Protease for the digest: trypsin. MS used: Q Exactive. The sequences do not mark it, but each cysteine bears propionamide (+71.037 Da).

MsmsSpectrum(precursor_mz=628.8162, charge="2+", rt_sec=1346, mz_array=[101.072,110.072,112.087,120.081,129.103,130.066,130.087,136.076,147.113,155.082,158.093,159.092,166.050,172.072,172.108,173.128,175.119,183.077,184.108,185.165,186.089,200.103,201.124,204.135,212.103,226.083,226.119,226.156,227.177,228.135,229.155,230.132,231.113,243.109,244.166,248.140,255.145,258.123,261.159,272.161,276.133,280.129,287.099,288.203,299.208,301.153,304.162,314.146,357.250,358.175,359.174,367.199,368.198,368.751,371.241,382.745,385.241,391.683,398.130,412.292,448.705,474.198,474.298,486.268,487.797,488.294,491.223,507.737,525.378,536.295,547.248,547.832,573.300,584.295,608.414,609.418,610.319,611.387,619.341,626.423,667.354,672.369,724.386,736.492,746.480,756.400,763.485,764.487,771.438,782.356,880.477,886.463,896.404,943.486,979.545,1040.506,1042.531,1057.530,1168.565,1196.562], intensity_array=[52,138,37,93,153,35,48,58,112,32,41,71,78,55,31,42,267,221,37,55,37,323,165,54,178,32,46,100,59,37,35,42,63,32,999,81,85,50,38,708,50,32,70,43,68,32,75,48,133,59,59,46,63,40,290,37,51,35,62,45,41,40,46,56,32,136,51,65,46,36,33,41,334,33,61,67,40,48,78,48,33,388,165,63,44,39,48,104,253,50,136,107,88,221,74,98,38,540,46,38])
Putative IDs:
1) AQNGDVVSDVPR [near certain]
Modifications: none; Monoisotopic mass: 1255.6157 Da; Error: +1.7 ppm; Neutral mass: 1255.618 Da
Ions assigned: 101.072 immonium Q | 112.087 immonium R-NH3 | 158.093 y1-NH3 | 172.108 a2 | 175.119 y1 | 183.077 b2-NH3 | 200.103 b2 | 255.145 y2-NH3 | 287.099 internal NGD | 314.146 b3 | 371.241 y3 | 486.268 y4 | 573.300 y5 | 584.295 y11-H2O++ | 672.369 y6 | 771.438 y7 | 886.463 y8 | 943.486 y9 | 1040.506 y10-NH3 | 1057.530 y10 | 1168.565 y11-NH3